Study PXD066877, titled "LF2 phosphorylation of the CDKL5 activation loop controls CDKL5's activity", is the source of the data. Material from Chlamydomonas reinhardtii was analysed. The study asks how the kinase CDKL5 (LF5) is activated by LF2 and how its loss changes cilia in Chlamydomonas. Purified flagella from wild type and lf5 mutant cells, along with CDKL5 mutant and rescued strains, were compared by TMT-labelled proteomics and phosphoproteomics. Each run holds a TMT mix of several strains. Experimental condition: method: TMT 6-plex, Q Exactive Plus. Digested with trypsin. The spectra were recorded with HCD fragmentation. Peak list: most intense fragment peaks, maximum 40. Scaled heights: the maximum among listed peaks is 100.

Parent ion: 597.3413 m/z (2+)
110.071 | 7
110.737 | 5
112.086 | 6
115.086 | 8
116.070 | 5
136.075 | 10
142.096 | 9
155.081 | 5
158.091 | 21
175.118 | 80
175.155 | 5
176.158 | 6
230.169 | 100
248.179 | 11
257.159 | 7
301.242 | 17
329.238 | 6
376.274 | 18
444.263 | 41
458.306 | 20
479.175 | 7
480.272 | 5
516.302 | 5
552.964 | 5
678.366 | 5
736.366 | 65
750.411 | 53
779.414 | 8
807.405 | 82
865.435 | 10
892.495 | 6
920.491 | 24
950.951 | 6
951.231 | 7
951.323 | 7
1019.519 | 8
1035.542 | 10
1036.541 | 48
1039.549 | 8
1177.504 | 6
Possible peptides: {"(tmt)-VDYEAIVR": "near certain"}
Molecular formula: C51[13C]4H89N12[15N]O16 | Mass error: +2.2 ppm | Intensity explained: 74% | Bonds covered: 6 of 7 | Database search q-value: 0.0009 | From protein: S-adenosylmethionine synthase (METM, A8HYU5) | Location: 66-73 | Precursor neutral mass: 1192.668 Da | Stretches of unproven order: Y3-E4
Marked peaks:
110.071 | 7 ?
110.737 | 5 ?
112.086 | 6 immonium R-17
115.086 | 8 ?
116.070 | 5 ?
136.075 | 10 immonium Y
142.096 | 9 ?
155.081 | 5 ?
158.091 | 21 y1-17
175.118 | 80 y1
175.155 | 5 ?
176.158 | 6 ?
230.169 | 100 intact tag
248.179 | 11 ?
257.159 | 7 y2-17
301.242 | 17 a1
329.238 | 6 b1
376.274 | 18 ?
444.263 | 41 b2
458.306 | 20 y4
479.175 | 7 int. DYEA
480.272 | 5 ?
516.302 | 5 ?
552.964 | 5 ?
678.366 | 5 ?
736.366 | 65 b4
750.411 | 53 y6
779.414 | 8 a5
807.405 | 82 b5
865.435 | 10 y7
892.495 | 6 a6
920.491 | 24 b6
950.951 | 6 ?
951.231 | 7 ?
951.323 | 7 ?
1019.519 | 8 ?
1035.542 | 10 ?
1036.541 | 48 ?
1039.549 | 8 ?
1177.504 | 6 ?